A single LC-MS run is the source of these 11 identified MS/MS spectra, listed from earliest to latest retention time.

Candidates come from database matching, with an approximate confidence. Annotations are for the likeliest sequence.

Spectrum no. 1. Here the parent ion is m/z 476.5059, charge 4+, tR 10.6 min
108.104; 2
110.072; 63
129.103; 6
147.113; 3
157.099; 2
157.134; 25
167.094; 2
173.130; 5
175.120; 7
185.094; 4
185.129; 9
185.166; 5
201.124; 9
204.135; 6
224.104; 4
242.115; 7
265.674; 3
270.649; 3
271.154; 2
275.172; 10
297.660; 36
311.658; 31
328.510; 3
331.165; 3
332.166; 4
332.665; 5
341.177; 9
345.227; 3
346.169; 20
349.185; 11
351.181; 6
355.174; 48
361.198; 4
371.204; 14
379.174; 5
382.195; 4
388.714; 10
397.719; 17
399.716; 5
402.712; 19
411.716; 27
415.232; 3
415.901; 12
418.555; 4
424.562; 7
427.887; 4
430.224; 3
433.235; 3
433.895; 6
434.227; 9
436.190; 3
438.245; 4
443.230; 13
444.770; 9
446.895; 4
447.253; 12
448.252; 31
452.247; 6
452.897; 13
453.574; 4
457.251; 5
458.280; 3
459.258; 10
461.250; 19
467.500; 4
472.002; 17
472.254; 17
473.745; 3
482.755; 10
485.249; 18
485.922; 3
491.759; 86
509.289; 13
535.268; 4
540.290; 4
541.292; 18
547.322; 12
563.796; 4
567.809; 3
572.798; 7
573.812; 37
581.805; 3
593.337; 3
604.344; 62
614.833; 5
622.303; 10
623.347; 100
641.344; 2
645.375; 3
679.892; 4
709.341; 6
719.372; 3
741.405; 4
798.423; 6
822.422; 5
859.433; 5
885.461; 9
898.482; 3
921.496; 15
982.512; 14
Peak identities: 175.120 y1 +R, 349.185 y3 +SS, 448.252 y4 +V, 547.322 y5 +V, 604.344 y6 +G, 741.405 y7 +H, 371.204 y7++, 798.423 y8 +G, 399.716 y8++, 885.461 y9 +S, 443.230 y9++, 982.512 y10 +P, 491.759 y10++, 541.292 y11++ +V, 361.198 y11+++, 641.344 y13++ +SL, 485.249 b4, 622.303 b5 +H, 311.658 b5++, 709.341 b6 +S, 355.174 b6++, 822.422 b7 +L, 411.716 b7++, 921.496 b8 +V, 461.250 b8++, 581.805 b11++ +PSG, 433.895 b12+++ +H, 452.897 b13+++ +G, 485.922 b14+++ +V, 434.227 y9-H2O++, 482.755 y10-H2O++, 346.169 b6-H2O++, 402.712 b7-H2O++, 452.247 b8-H2O++, 572.798 b11-H2O++, 719.372 b14-H2O++, 457.251 a4, 472.002 p-H2O++++, 472.254 p-NH3++++, 129.103 int. GV-CO, 157.099 int. GV, 173.130 int. SL-CO, 185.094 int. PS, 201.124 int. SL, 224.104 int. PSG-H2O, 242.115 int. PSG, 351.181 int. GHGV, 379.174 int. PSGH, 535.268 int. PSGHGV, 110.072 H immonium
Peptide call: ARQEHSLVPSGHGVVSSR (99%)

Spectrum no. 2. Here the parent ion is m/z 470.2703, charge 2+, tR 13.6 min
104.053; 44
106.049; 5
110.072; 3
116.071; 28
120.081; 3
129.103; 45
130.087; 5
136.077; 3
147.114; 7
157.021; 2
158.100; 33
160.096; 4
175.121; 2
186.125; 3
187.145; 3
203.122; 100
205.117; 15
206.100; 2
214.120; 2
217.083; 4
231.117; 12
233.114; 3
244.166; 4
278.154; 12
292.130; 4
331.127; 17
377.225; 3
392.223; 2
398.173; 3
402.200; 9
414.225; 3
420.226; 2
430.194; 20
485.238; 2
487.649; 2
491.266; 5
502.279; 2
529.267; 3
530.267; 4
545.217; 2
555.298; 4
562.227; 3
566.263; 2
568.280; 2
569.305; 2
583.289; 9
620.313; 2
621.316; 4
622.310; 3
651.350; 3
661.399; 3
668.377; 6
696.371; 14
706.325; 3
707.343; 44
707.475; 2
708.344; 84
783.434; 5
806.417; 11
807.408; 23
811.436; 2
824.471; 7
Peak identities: 116.071 y1 +P, 244.166 y2 +K, 811.436 y7, 186.125 b2 +KG, 420.226 b4 +YA, 583.289 b5 +Y, 696.371 b6 +I, 824.471 b7 +K, 566.263 b5-NH3, 555.298 a5, 668.377 a6, 136.077 Y immonium
Peptide call: KGYAYIKP (90%)
Probably co-isolated: MVSENVMK, 2+, precursor 469.23. Ions: 147.114 y1, 231.117 b2, 278.154 y2, 377.225 y3, 491.266 y4, 620.313 y5, 707.343 y6

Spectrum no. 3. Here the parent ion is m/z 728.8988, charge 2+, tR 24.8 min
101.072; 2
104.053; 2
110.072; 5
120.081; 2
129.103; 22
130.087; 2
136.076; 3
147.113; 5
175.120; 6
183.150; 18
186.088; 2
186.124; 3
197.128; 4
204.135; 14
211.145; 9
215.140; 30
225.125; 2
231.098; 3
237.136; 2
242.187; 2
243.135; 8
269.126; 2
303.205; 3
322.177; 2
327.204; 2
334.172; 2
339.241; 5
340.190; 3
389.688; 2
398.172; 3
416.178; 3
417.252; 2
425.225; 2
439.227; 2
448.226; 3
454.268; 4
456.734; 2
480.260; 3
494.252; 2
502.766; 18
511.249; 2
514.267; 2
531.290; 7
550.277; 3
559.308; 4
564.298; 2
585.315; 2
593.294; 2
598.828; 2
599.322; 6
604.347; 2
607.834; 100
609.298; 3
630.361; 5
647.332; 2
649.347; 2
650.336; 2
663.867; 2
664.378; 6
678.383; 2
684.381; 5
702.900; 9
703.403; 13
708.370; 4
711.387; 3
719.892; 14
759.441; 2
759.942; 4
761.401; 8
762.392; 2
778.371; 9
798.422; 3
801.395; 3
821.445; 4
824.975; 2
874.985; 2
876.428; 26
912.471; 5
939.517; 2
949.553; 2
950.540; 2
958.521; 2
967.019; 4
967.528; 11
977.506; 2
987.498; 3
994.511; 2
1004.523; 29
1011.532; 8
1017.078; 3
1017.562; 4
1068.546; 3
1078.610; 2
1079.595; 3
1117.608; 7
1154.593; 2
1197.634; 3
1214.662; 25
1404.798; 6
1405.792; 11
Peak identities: 147.113 y1 +K, 204.135 y2 +G, 303.205 y3 +V, 417.252 y4 +N, 531.290 y5 +N, 630.361 y6 +V, 761.401 y7 +M, 876.428 y8 +D, 1004.523 y9 +K, 502.766 y9++, 1117.608 y10 +I, 559.308 y10++, 1214.662 y11 +P, 607.834 y11++, 664.378 y12++ +I, 243.135 b2 +EI, 340.190 b3 +P, 1154.593 b10, 129.103 y1-H2O, 130.087 y1-NH3, 186.124 y2-H2O, 514.267 y5-NH3, 987.498 y9-NH3, 494.252 y9-NH3++, 1197.634 y11-NH3, 598.828 y11-H2O++, 599.322 y11-NH3++, 225.125 b2-H2O, 322.177 b3-H2O, 678.383 b6-H2O, 647.332 b12-NH3++, 215.140 a2, 719.892 p-H2O++, 183.150 int. IP-CO, 211.145 int. IP, 242.187 int. IK, 339.241 int. PIK, 454.268 int. PIKD, 684.381 int. PIKDMV, 104.053 M immonium
Peptide call: EIPIKDMVNNVGK (99%)

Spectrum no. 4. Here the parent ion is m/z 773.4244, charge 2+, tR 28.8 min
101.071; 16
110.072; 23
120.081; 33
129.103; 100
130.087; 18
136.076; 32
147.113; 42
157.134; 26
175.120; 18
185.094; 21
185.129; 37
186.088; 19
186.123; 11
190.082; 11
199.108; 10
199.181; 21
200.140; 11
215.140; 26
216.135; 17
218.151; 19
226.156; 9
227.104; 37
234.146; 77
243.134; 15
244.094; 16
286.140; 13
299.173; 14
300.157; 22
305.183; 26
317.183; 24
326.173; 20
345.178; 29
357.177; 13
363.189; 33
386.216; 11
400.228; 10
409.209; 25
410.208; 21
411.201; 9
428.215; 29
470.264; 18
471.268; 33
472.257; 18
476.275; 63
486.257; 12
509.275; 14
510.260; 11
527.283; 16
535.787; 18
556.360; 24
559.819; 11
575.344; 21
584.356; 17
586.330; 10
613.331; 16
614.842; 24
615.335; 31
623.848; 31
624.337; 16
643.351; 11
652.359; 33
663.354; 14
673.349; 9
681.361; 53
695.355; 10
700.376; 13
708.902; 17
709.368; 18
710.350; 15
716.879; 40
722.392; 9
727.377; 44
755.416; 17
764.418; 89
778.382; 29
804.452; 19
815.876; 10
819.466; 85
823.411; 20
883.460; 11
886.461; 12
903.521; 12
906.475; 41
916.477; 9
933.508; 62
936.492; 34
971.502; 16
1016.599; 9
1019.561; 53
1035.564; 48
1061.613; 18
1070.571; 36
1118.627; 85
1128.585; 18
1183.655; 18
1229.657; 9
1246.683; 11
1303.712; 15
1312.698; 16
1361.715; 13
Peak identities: 147.113 y1 +K, 218.151 y2 +A, 305.183 y3 +S, 663.354 y6 +MNI, 778.382 y7 +D, 906.475 y8 +K, 1019.561 y9 +L, 1118.627 y10 +V, 559.819 y10++, 1246.683 y11 +Q, 623.848 y11++, 1303.712 y12 +G, 652.359 y12++, 708.902 y13++ +L, 243.134 b2 +EL, 300.157 b3 +G, 428.215 b4 +Q, 527.283 b5 +V, 1128.585 b10, 700.376 b13++ +ISA, 129.103 y1-H2O, 130.087 y1-NH3, 200.140 y2-H2O, 1229.657 y11-NH3, 614.842 y11-H2O++, 615.335 y11-NH3++, 643.351 y12-H2O++, 410.208 b4-H2O, 509.275 b5-H2O, 510.260 b5-NH3, 215.140 a2, 764.418 p-H2O++, 299.173 int. LGQ, 101.071 Q immonium
Peptide call: ELGQVLKDMNISAK (99%)

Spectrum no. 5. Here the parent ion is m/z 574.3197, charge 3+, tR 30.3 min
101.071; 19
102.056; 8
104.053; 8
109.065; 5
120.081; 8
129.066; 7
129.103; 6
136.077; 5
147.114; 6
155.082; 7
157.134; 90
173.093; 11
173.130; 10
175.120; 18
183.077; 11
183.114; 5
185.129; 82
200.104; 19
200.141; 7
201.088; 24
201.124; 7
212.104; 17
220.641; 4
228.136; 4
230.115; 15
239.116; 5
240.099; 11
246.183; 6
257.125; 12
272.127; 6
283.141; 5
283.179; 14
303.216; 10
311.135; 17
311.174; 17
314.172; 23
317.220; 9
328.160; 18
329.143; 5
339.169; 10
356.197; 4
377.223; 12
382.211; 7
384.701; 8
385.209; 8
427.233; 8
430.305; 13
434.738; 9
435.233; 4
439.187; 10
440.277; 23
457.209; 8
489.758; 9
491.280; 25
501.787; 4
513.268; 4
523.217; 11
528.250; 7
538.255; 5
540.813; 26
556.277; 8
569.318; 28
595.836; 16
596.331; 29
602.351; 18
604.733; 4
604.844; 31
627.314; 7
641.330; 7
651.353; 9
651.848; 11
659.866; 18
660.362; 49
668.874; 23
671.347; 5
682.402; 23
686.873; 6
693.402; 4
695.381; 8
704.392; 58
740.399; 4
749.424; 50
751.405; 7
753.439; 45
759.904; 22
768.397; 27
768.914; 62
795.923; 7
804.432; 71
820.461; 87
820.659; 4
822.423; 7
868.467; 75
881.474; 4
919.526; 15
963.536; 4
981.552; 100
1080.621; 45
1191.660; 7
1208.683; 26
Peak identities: 175.120 y1 +R, 303.216 y2 +K, 440.277 y3 +H, 220.641 y3++, 569.318 y4 +E, 682.402 y5 +L, 753.439 y6 +A, 377.223 y6++, 868.467 y7 +D, 434.738 y7++, 981.552 y8 +L, 491.280 y8++, 1080.621 y9 +V, 540.813 y9++, 1208.683 y10 +Q, 604.844 y10++, 668.874 y11++ +Q, 704.392 y12++ +A, 768.914 y13++ +E, 804.432 y14++ +A, 185.129 b2 +LA, 314.172 b3 +E, 385.209 b4 +A, 513.268 b5 +Q, 641.330 b6 +Q, 740.399 b7 +V, 963.536 y8-H2O, 1191.660 y10-NH3, 595.836 y10-H2O++, 596.331 y10-NH3++, 659.866 y11-H2O++, 660.362 y11-NH3++, 695.381 y12-H2O++, 759.904 y13-H2O++, 795.923 y14-NH3++, 157.134 a2, 173.093 int. AE-CO, 183.077 int. AE-H2O, 200.104 int. AQ, 200.141 int. QV-CO, 201.088 int. AE, 228.136 int. QV, 257.125 int. QQ, 272.127 int. AEA, 356.197 int. QQV, 427.233 int. AQQV, 457.209 int. EAQQ, 101.071 Q immonium, 102.056 E immonium
Peptide call: LAEAQQVLDALEHKR (99%)
Probably co-isolated: GATVAFGDIGLK, 2+, precursor 574.82. Ions: 129.066 b2, 147.114 y1, 230.115 b3, 317.220 y3, 430.305 y4, 602.351 y6, 749.424 y7, 820.461 y8, 919.526 y9

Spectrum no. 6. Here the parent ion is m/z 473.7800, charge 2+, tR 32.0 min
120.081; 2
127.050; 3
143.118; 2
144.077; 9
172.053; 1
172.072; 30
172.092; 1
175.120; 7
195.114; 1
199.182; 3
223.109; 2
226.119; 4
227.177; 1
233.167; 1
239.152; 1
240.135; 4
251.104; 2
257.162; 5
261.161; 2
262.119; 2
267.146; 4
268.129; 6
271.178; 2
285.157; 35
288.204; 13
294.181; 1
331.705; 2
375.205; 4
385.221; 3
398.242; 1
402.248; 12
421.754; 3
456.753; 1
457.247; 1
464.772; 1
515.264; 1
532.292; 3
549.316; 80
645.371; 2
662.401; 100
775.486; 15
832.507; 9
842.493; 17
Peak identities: 175.120 y1 +R, 288.204 y2 +L, 402.248 y3 +N, 549.316 y4 +F, 662.401 y5 +I, 331.705 y5++, 775.486 y6 +L, 832.507 y7 +G, 172.072 b2 +NG, 285.157 b3 +L, 398.242 b4 +I, 271.178 y2-NH3, 385.221 y3-NH3, 532.292 y4-NH3, 645.371 y5-NH3, 267.146 b3-H2O, 268.129 b3-NH3, 144.077 a2, 257.162 a3, 464.772 p-H2O++, 199.182 int. LI-CO, 227.177 int. LI, 233.167 int. IF-CO, 261.161 int. IF, 262.119 int. FN, 375.205 int. IFN, 120.081 F immonium
Peptide call: NGLIFNLR (99%)

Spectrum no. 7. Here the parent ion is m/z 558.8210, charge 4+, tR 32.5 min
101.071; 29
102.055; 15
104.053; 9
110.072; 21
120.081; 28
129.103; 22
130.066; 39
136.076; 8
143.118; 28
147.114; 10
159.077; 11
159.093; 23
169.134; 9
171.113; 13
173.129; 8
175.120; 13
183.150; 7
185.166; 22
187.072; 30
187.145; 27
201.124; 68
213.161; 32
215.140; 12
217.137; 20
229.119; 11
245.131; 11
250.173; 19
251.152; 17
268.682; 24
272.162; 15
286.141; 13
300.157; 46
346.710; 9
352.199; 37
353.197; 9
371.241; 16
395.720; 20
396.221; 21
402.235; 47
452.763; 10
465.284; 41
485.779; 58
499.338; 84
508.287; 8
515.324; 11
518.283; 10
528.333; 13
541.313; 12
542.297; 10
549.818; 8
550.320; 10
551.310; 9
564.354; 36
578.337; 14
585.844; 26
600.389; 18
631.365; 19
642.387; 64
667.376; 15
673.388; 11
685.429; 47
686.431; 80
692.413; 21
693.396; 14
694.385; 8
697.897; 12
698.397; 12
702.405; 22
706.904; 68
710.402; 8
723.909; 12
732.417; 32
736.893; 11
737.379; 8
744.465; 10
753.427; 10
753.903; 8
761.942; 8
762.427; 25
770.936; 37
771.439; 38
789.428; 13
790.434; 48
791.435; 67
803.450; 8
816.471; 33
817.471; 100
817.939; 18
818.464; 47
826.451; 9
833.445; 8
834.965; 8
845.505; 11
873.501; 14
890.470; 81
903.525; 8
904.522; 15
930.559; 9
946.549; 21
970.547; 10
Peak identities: 147.114 y1 +K, 499.338 y4 +PVR, 250.173 y4++, 600.389 y5 +T, 528.333 y8++ +RLW, 585.844 y9++ +D, 642.387 y10++ +L, 706.904 y11++ +E, 770.936 y12++ +Q, 834.965 y13++ +Q, 673.388 y16+++ +HLV, 215.140 b2 +TL, 352.199 b3 +H, 465.284 b4 +L, 564.354 b5 +V, 692.413 b6 +Q, 346.710 b6++, 723.909 b12++, 129.103 y1-H2O, 697.897 y11-H2O++, 698.397 y11-NH3++, 762.427 y12-NH3++, 826.451 y13-NH3++, 803.450 b7-NH3, 187.145 a2, 101.071 Q immonium, 102.055 E immonium, 110.072 H immonium, 159.093 W immonium, 771.439 y12++ isotope
Peptide call: TLHLVQQELDRLWTPVRK (90%)
Probably co-isolated: FPELIEKIE, 2+, precursor 559.31. Ions: 245.131 b2, 518.283 y4, 631.365 y5, 873.501 y7, 970.547 y8

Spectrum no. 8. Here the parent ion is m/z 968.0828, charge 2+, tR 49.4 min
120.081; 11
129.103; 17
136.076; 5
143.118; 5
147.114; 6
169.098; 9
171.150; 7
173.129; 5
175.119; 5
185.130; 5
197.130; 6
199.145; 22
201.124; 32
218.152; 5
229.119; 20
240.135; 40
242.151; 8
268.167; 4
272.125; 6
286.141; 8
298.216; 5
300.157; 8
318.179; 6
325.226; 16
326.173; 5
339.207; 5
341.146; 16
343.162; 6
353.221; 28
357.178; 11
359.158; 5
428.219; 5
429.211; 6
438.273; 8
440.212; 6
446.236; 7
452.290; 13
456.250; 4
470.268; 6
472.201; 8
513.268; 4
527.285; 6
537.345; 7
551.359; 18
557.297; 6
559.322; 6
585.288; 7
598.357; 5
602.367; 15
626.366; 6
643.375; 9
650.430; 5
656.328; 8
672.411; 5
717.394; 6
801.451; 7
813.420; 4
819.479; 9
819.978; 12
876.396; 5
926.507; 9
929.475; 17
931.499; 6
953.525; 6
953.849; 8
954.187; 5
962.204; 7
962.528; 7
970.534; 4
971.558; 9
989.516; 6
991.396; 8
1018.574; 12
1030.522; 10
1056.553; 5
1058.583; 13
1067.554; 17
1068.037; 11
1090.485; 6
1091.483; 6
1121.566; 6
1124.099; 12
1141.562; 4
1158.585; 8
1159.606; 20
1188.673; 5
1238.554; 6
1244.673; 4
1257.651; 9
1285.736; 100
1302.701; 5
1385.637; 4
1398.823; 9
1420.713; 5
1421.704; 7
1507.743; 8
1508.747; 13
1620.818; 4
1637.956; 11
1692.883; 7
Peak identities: 175.119 y1 +R, 1018.574 y10, 1188.673 y12 +GI, 1285.736 y13 +P, 643.375 y13++, 1398.823 y14 +L, 1637.956 y17 +PAA, 819.479 y17++, 199.145 b2 +VV, 298.216 b3 +V, 537.345 b6 +PAA, 650.430 b7 +L, 171.150 a2, 240.135 int. PAA, 268.167 int. VPA, 339.207 int. VPAA, 353.221 int. PAAL, 456.250 int. PGIST, 527.285 int. PGISTA, 819.978 y17++ isotope
Peptide call: VVVPAALPGISTAVILGMAR (90%)
Probably co-isolated: DLADGLALGVDAVALSYVQTPDDIRDAK, 3+, precursor 967.84. Ions: 147.114 y1, 218.152 y2, 229.119 b2, 300.157 b3, 585.288 b6, 602.367 y5, 656.328 b7, 717.394 y6, 929.475 y8, 1030.522 y9, 1158.585 y10, 1257.651 y11, 1420.713 y12, 1507.743 y13

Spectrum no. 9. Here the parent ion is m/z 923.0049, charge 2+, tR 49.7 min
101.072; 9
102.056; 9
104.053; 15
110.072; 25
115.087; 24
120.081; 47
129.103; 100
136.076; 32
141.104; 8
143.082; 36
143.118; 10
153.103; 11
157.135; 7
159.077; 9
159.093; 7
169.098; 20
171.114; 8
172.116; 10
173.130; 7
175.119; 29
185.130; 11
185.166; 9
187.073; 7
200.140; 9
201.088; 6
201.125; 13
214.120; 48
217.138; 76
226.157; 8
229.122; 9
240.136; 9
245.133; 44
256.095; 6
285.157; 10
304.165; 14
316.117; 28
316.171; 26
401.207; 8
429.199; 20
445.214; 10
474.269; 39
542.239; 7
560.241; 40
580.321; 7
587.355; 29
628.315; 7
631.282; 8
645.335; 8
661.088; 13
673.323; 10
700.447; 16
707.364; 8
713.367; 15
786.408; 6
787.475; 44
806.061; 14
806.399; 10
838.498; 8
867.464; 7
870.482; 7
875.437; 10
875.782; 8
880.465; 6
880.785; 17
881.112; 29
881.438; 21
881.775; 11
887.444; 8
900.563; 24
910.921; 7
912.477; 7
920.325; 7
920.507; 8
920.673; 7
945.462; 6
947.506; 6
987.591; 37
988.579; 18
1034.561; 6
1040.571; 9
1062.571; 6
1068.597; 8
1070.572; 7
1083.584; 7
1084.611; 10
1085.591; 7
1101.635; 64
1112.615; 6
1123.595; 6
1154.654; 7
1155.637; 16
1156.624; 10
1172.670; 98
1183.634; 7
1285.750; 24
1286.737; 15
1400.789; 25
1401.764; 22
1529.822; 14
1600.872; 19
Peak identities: 175.119 y1 +R, 304.165 y2 +E, 474.269 y4 +GI, 587.355 y5 +L, 700.447 y6 +I, 787.475 y7 +S, 900.563 y8 +L, 987.591 y9 +S, 1101.635 y10 +N, 1172.670 y11 +A, 1285.750 y12 +I, 1400.789 y13 +D, 1529.822 y14 +E, 1600.872 y15 +A, 245.133 b2 +MI, 316.171 b3 +A, 445.214 b4 +E, 560.241 b5 +D, 673.323 b6 +I, 1084.611 y10-NH3, 1154.654 y11-H2O, 1155.637 y11-NH3, 542.239 b5-H2O, 217.138 a2, 645.335 a6, 143.118 int. LG-CO, 157.135 int. IA-CO, 171.114 int. LG, 173.130 int. SL-CO, 185.130 int. IA, 201.088 int. AE, 201.125 int. SL, 316.117 int. AED, 429.199 int. IAED, 102.056 E immonium, 104.053 M immonium
Peptide call: MIAEDIANSLSILGIER (90%)

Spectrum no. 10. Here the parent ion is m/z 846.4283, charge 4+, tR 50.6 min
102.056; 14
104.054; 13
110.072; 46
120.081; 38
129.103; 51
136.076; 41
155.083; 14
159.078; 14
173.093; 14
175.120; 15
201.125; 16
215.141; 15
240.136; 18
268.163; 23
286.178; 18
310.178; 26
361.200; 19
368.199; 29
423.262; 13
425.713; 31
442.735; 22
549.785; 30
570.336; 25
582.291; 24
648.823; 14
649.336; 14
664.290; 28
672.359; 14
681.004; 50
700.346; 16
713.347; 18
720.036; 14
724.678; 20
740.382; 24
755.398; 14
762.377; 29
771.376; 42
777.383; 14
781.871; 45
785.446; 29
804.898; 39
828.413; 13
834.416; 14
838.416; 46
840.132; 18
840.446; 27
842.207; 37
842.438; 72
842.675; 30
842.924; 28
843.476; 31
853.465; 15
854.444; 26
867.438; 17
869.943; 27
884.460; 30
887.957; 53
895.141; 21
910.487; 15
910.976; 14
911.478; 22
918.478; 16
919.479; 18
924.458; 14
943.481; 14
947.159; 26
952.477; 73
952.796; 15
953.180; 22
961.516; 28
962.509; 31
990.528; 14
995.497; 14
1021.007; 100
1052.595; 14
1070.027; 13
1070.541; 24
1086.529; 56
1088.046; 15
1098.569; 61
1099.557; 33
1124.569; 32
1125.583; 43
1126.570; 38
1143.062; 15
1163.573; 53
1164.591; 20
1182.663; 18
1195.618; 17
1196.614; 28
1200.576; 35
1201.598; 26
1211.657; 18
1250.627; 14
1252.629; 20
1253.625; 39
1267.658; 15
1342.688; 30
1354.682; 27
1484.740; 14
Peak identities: 175.120 y1 +R, 268.163 y4++ +RFG, 368.199 y6++ +AE, 425.713 y7++ +D, 648.823 y11++, 713.347 y12++ +E, 781.871 y13++ +H, 838.416 y14++ +L, 887.957 y15++ +V, 952.477 y16++ +E, 1021.007 y17++ +H, 681.004 y17+++, 1086.529 y18++ +M, 724.678 y18+++, 1143.062 y19++ +I, 762.377 y19+++, 1200.576 y20++ +D, 173.093 b2 +AT, 700.346 b7, 771.376 b8 +A, 884.460 b9 +L, 442.735 b9++, 1098.569 b11 +VD, 549.785 b11++, 1211.657 b12 +I, 1342.688 b13 +M, 740.382 b14++ +H, 804.898 b15++ +E, 854.444 b16++ +V, 910.976 b17++ +L, 720.036 b20+++ +HEA, 361.200 y3-H2O, 943.481 y16-H2O++, 155.083 b2-H2O, 867.438 b9-NH3, 1070.541 b20-H2O++, 102.056 E immonium, 104.054 M immonium, 110.072 H immonium, 120.081 F immonium, 911.478 b17++ isotope
Peptide call: ATRDNAAALVDIMHEVLHEALFDDAERFGR (99%)
Probably co-isolated: SKEVDLLGPLETGAYDYLFIYK, 3+, precursor 845.44. Ions: 310.178 y2, 423.262 y3, 570.336 y4, 672.359 b6, 785.446 b7, 1124.569 y8, 1195.618 y9, 1252.629 y10

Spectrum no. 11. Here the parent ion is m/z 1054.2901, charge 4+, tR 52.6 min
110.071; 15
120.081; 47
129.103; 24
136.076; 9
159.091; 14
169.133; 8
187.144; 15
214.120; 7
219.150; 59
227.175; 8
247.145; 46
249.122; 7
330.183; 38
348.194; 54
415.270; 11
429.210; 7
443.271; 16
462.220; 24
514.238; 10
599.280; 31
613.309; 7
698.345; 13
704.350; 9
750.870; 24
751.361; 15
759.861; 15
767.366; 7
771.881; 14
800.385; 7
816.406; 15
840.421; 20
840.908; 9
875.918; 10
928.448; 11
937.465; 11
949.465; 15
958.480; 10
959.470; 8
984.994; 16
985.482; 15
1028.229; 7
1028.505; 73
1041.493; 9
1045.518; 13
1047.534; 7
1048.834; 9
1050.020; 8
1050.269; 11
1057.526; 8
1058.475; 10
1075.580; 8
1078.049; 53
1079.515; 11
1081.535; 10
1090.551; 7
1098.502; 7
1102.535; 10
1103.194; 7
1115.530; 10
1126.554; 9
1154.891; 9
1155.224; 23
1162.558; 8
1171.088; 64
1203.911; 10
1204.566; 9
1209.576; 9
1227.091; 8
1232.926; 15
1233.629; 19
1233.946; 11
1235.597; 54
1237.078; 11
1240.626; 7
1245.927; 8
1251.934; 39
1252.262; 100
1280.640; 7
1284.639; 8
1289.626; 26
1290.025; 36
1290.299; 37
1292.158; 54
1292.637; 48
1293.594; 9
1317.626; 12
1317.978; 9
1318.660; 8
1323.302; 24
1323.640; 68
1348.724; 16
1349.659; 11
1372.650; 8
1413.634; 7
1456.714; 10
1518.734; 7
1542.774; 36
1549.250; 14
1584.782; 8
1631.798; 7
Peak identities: 462.220 y4, 599.280 y5 +H, 698.345 y6 +V, 958.480 y8 +FL, 1317.626 y11 +MEV, 1542.774 y13 +PQ, 771.881 y13++, 840.421 y14++ +H, 875.918 y15++ +A, 949.465 y16++ +F, 984.994 y17++ +A, 1028.505 y18++ +S, 1078.049 y19++ +V, 1171.088 y20++ +W, 1235.597 y21++ +E, 1292.158 y22++ +L, 1154.891 y31+++, 1203.911 y32+++ +F, 1232.926 y33+++ +S, 1251.934 y34+++ +G, 1289.626 y35+++ +I, 1323.302 y36+++ +T, 247.145 b2 +VF, 348.194 b3 +T, 1047.534 b10, 1518.734 b15, 759.861 b15++, 1631.798 b16 +I, 816.406 b16++, 937.465 b18++ +LE, 129.103 y1-H2O, 1162.558 y20-NH3++, 1227.091 y21-NH3++, 330.183 b3-H2O, 443.271 b4-H2O, 1372.650 b14-H2O, 750.870 b15-H2O++, 751.361 b15-NH3++, 219.150 a2, 1050.020 p-NH3++++, 227.175 int. IL, 249.122 int. FT, 429.210 int. LEW, 110.071 H immonium, 120.081 F immonium, 159.091 W immonium, 1050.269 p-NH3++++ isotope, 1155.224 y31+++ isotope, 1252.262 y34+++ isotope, 1323.640 y36+++ isotope
Peptide call: VFTIGSFSAHAGQSQILEWVSAFAHPQMEVFLVHGEEK (90%)

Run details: The study covers Nitratidesulfovibrio vulgaris str. Hildenborough and Methanococcus maripaludis S2. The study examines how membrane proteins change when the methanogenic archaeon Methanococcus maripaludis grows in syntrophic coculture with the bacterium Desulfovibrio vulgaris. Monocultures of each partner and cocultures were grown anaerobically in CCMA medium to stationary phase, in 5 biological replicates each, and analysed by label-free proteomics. Conditions of this sample: material: whole cells; medium: CCMA medium, anaerobic, 37 °C; time: stationary phase. The proteins were cleaved with trypsin. Mass spectrometer Orbitrap Exploris 480, fragmentation HCD.